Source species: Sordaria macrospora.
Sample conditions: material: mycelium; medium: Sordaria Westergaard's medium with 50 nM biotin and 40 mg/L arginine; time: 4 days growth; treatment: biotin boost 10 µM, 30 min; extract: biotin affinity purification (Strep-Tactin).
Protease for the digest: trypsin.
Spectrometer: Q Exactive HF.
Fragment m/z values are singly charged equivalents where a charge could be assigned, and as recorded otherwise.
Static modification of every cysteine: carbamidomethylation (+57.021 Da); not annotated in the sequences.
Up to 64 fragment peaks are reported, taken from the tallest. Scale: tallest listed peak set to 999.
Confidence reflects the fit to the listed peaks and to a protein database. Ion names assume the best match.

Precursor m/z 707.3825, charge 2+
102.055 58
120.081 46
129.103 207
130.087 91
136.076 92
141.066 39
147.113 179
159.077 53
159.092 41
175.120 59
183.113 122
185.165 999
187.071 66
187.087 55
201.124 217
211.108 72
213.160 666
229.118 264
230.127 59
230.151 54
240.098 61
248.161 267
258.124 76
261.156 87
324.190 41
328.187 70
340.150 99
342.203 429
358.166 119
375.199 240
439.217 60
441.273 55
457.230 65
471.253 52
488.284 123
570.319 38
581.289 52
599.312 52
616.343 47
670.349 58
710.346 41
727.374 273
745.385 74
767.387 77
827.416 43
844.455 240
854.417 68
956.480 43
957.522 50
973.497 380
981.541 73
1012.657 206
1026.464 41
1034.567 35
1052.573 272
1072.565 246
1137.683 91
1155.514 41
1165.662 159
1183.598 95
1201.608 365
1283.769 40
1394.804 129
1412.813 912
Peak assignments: 185.165 a_2, 213.160 b_2, 342.203 b_3, 973.497 y_8, 1201.608 y_10, 727.374 y_6-H2O, 229.118 int VE, 1072.565 y_9, 844.455 y_7, 375.199 y_3, 201.124 int VE-CO, 129.103 y_1-H2O, 147.113 y_1, 488.284 y_4, 1183.598 y_10-H2O, 130.087 y_1-NH3, 261.156 y_2, 745.385 y_6, 211.108 int VE-H2O, 328.187 int VEV, 457.230 int VEVE, 102.055 immonium E, 441.273 b_4, 599.312 y_5-NH3, 471.253 y_4-NH3, 616.343 y_5, 324.190 b_3-H2O, 570.319 b_5
Candidates, best first:
#1 IVEVEVT(+27.99)QLNNK, 90%
Modifications: formylation on T7
Calculated mass: 1412.7511 Da
Cleavages seen: 10 of 11
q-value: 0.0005
Neutral mass: 1412.750 Da